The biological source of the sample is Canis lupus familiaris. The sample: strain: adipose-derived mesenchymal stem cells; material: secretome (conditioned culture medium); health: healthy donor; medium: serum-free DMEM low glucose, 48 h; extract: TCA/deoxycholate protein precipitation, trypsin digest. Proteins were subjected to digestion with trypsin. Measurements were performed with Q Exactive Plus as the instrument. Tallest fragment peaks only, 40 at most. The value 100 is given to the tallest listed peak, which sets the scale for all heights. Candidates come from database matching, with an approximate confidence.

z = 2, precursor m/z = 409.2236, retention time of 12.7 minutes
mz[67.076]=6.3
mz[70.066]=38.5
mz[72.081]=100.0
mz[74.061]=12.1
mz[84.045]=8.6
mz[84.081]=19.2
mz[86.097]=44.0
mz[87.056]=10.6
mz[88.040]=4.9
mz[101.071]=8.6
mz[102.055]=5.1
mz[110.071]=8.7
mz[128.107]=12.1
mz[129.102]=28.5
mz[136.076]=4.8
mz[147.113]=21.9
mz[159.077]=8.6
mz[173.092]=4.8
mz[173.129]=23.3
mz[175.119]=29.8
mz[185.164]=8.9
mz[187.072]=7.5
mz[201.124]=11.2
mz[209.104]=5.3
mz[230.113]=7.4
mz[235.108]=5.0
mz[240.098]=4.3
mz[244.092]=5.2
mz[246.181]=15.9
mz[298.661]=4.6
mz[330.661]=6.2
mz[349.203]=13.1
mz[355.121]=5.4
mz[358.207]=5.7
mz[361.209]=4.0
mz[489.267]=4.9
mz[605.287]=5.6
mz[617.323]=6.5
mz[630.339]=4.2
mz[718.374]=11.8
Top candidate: VTQQDVK [firm]
Monoisotopic mass: 816.4341 Da; Matched intensity: 52%; Bond coverage: 6 of 6; From protein: Radixin (RDX, A0A8C0S8V3); Observed mass: 816.433 Da
Peak assignments: {"y1 +K": 147.113, "y2 +V": 246.181, "y3 +D": 361.209, "y4 +Q": 489.267, "y5 +Q": 617.323, "y6 +T": 718.374, "b2 +VT": 201.124, "y1-H2O": 129.102, "a2": 173.129, "V immonium": 72.081, "T immonium": 74.061, "Q-NH3 immonium": 84.045, "K-NH3 immonium": 84.081, "D immonium": 88.040, "Q immonium": 101.071}